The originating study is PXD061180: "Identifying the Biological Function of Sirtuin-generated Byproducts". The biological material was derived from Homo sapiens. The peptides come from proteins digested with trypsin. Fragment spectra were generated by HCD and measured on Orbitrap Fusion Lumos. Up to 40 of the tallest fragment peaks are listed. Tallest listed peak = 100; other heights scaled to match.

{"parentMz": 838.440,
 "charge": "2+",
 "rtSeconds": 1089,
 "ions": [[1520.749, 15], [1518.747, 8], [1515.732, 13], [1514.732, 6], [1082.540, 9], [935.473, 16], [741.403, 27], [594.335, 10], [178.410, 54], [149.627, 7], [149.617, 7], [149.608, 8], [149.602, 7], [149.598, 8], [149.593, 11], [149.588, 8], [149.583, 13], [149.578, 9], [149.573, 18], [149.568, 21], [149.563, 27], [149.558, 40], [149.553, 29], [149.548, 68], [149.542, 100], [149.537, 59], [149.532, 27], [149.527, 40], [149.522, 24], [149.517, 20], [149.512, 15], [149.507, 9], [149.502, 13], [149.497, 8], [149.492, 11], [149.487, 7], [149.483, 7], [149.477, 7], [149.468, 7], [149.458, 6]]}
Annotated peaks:
y6: 594.335
y7: 741.403
b6: 935.473
b7: 1082.540
Likeliest peptide: [+304.2071]-QNSVSDFPPPAGR (prob. 0.60)
Observed mass: 1674.865 Da